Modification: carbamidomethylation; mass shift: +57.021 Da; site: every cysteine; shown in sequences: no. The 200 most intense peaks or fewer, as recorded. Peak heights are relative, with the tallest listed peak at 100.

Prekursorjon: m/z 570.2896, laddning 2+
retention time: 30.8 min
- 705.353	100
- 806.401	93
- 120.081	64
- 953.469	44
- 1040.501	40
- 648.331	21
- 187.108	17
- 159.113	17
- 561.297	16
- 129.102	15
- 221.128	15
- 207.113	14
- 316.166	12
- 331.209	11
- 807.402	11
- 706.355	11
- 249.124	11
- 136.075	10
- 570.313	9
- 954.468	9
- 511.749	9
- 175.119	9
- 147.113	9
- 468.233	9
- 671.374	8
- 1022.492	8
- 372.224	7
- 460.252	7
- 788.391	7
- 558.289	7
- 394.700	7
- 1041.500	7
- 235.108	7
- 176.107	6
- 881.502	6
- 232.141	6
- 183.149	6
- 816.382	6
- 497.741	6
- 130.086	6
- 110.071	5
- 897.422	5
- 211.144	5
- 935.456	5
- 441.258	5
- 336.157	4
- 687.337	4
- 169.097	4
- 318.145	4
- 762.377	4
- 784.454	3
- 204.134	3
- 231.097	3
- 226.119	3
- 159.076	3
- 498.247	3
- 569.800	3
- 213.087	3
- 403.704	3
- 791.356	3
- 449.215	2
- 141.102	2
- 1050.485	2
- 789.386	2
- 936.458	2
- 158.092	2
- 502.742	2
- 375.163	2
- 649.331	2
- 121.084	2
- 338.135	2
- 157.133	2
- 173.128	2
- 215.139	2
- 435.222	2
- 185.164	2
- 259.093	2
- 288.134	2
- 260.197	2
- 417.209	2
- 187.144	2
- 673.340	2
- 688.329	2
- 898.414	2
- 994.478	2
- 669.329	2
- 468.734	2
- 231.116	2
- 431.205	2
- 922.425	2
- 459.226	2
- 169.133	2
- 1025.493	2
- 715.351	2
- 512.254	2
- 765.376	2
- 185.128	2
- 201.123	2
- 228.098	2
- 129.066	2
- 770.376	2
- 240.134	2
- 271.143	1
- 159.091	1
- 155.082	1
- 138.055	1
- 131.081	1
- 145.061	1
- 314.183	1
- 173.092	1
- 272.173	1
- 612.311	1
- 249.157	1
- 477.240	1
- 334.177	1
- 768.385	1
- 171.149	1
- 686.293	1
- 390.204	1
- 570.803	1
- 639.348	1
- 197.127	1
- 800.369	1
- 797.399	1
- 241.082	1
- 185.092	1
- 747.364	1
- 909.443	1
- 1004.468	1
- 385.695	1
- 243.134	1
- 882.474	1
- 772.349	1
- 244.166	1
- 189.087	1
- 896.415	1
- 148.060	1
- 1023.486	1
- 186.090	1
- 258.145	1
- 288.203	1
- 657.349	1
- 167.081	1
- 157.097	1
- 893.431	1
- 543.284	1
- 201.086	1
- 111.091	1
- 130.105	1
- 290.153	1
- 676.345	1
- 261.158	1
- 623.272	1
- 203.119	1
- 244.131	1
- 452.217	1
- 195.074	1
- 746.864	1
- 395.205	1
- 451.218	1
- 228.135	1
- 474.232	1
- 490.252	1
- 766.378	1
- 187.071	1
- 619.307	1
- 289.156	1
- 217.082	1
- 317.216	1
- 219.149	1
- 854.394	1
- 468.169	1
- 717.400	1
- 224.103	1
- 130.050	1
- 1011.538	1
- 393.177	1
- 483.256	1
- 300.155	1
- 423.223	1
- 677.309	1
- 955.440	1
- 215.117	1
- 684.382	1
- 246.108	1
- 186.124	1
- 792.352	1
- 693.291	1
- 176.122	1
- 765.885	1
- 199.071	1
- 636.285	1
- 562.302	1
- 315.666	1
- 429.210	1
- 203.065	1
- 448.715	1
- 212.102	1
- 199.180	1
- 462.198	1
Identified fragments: 175.119 (y1 +R); 232.141 (y2 +G); 331.209 (y3 +V); 460.252 (y4 +E); 561.297 (y5 +T); 648.331 (y6 +S); 705.353 (y7 +G); 806.401 (y8 +T); 403.704 (y8 2+); 953.469 (y9 +F); 477.240 (y9 2+); 1040.501 (y10 +S); 187.108 (b2 +VS); 334.177 (b3 +F); 435.222 (b4 +T); 158.092 (y1-NH3); 215.117 (y2-NH3); 314.183 (y3-NH3); 543.284 (y5-H2O); 315.666 (y6-H2O 2+); 687.337 (y7-H2O); 688.329 (y7-NH3); 788.391 (y8-H2O); 394.700 (y8-H2O 2+); 935.456 (y9-H2O); 468.233 (y9-H2O 2+); 1022.492 (y10-H2O); 511.749 (y10-H2O 2+); 169.097 (b2-H2O); 316.166 (b3-H2O); 417.209 (b4-H2O); 474.232 (b5-H2O); 791.356 (b8-H2O); 159.113 (a2); 129.102 (VG-CO internal); 131.081 (TG-CO internal); 145.061 (GS internal); 157.097 (VG internal); 159.076 (TG internal); 189.087 (ST internal); 207.113 (SF-CO internal); 213.087 (TE-H2O internal); 221.128 (FT-CO internal); 228.098 (TGS-H2O internal); 231.097 (TE internal); 235.108 (SF internal); 246.108 (TGS internal); 249.124 (FT internal); 318.145 (SFT-H2O internal); 336.157 (SFT internal); 393.177 (SFTG internal); 120.081 (immonium F); 121.084 (immonium F isotope); 130.105 (VG-CO internal isotope); 176.122 (y1 isotope); 395.205 (y8-H2O 2+ isotope); 468.734 (y9-H2O 2+ isotope); 512.254 (y10-H2O 2+ isotope); 562.302 (y5 isotope); 649.331 (y6 isotope); 706.355 (y7 isotope); 807.402 (y8 isotope); 936.458 (y9-H2O isotope); 954.468 (y9 isotope); 1041.500 (y10 isotope)
Candidate sequences:
  VSFTGSTEVGR - secure
Theoretical neutral mass: 1138.5619 Da | Precursor mass error: +2.5 ppm | Share of listed intensity explained: 71% | Cleavages seen: 10 of 10 | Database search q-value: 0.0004 | Observed mass: 1138.565 Da | Order not fixed by the main ion series: none

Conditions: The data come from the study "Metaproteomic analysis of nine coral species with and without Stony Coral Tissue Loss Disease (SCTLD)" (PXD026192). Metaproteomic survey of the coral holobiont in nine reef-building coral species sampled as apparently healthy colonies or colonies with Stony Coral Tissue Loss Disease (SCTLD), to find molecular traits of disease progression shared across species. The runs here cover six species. Conditions of this sample: organism: Meandrina meandrites; material: coral nubbin (tissue with skeleton). Digested with trypsin. Instrument: Orbitrap Fusion Lumos.